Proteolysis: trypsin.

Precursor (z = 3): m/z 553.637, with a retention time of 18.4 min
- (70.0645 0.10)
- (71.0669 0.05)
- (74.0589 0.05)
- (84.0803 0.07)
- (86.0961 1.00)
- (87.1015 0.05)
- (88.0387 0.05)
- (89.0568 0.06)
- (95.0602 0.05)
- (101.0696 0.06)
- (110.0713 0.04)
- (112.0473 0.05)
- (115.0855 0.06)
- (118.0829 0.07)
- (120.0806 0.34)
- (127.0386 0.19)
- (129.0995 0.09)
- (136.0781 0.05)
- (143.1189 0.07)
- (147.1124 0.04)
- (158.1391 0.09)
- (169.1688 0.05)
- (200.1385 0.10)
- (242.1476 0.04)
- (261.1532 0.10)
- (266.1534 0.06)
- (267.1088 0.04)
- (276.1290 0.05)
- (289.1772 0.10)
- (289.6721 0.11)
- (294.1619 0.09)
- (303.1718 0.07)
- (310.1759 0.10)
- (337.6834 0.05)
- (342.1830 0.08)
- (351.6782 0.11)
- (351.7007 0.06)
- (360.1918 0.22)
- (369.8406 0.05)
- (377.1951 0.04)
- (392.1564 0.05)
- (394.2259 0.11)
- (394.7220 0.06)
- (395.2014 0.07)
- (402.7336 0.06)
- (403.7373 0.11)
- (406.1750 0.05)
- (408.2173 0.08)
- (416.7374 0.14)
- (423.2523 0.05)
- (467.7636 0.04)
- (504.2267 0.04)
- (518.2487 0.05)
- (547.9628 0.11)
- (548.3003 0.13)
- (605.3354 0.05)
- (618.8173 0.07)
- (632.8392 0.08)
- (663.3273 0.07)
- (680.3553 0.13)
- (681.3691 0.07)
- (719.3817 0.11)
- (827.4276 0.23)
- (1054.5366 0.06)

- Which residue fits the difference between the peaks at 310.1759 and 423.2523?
  The gap amounts to 113.0764; the matching residue is leucine or isoleucine (L/I) at residue mass 113.0841.

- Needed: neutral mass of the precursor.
  1657.889 Da, where the mass equals 3 times (m/z − 1.00728).

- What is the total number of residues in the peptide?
  Length: 13 residues.

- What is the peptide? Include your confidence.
  KHEPINIFQEIYK - 99%

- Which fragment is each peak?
  y1 = 147.1124; y1++ = 74.0589; y2 = 310.1759; y3 = 423.2523; y5 = 680.3553; y6 = 827.4276; y8 = 1054.5366; y10++ = 632.8392; b3 = 395.2014; b5 = 605.3354; b5++ = 303.1718; b6 = 719.3817; b6++ = 360.1918; b7++ = 416.7374; b10++ = 618.8173; y1-H2O = 129.0995; y5-NH3 = 663.3273; b3-H2O = 377.1951; b5-H2O++ = 294.1619; b6-NH3++ = 351.6782; b7-NH3++ = 408.2173; precursor-NH3+++ = 547.9628; HE internal = 267.1088; imm P = 70.0645; imm K-NH3 = 84.0803; imm L/I = 86.0961; imm Q = 101.0696; imm H = 110.0713; imm F = 120.0806; imm Y = 136.0781; precursor-NH3+++ isotope = 548.3003